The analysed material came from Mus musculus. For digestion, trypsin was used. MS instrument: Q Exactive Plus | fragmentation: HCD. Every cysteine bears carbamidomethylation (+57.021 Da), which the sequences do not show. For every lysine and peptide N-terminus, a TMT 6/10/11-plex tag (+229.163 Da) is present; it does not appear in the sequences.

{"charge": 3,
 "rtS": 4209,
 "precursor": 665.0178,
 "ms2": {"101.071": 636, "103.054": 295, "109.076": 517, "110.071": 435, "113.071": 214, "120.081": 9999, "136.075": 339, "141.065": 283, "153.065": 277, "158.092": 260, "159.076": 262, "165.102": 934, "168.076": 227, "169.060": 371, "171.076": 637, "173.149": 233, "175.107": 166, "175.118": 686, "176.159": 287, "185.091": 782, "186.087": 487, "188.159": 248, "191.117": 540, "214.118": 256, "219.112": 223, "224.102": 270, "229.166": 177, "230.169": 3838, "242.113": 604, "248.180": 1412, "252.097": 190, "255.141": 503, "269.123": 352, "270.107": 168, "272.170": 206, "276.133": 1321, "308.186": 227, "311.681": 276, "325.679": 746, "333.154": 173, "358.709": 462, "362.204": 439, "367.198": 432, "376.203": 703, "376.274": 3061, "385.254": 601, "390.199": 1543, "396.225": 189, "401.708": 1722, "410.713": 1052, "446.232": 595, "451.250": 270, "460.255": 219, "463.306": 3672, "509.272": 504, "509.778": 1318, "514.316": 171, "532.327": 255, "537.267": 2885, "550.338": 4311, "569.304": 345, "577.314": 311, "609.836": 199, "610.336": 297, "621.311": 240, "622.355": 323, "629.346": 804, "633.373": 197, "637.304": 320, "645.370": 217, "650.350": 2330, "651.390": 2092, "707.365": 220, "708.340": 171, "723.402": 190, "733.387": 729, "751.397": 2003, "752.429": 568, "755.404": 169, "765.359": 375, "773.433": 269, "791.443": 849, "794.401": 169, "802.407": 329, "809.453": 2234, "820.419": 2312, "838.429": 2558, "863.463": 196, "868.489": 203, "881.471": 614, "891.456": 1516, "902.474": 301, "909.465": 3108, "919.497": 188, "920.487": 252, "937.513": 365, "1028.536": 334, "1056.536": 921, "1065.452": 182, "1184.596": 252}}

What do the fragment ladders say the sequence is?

Given a precursor m/z of 665.0178 and a charge of 3+, the neutral mass equals 1992.032 Da.

y series | from C-terminus | start H2O + H+ (19.018):
y1 376.274: +357.256 = K(+229.16)
y2 463.306: +87.032 = S
y3 550.338: +87.032 = S
y4 651.390: +101.052 = T
y5 752.429: +101.039 = T
y6 809.453: +57.024 = G
y7 937.513: +128.060 = Q
Delta (MH+ - last y): 1055.53 = a gap (residues unknown)

b ladder, read from the N-terminal end, beginning with a proton (1.007):
b1 390.199: +389.192 = C(+57.02) with the terminal +229.16
b2 537.267: +147.068 = F
b3 650.350: +113.083 = L/I
b4 751.397: +101.047 = T
b5 838.429: +87.032 = S
b6 909.465: +71.036 = A
b7 1056.536: +147.071 = F
b8 1184.596: +128.060 = Q

The spectrum is assigned to CFLTSAFQGTTSSK, calculated mass 1992.039 Da. The ladders do not distinguish L from I.

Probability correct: 99%
Fragment annotation: y1 at 376.27 | y2 at 463.31 | y3 at 550.34 | y4 at 651.39 | y5 at 752.43 | y6 at 809.45 | y7 at 937.51 | b1 at 390.20 | b2 at 537.27 | b3 at 650.35 | b4 at 751.40 | b5 at 838.43 | b6 at 909.47 | b7 at 1056.54 | b8 at 1184.60 | y3-H2O at 532.33 | y4-H2O at 633.37 | y6-H2O at 791.44 | y6-H2O^2+ at 396.23 | y7-H2O at 919.50 | y7-NH3 at 920.49 | y7-H2O^2+ at 460.26 | y9-H2O^2+ at 569.30 | b4-H2O at 733.39 | b5-H2O at 820.42 | b6-H2O at 891.46 | a1 at 362.20 | a2 at 509.27 | a3 at 622.36 | a4 at 723.40 | a6 at 881.47 | a7 at 1028.54 | SA-H2O internal at 141.07 | QG-CO internal at 158.09 | SA internal at 159.08 | QG internal at 186.09 | AF-CO internal at 191.12 | AF internal at 219.11 | FQ internal at 276.13 | FQG internal at 333.15 | Q immonium at 101.07 | F immonium at 120.08 | intact tag at 230.17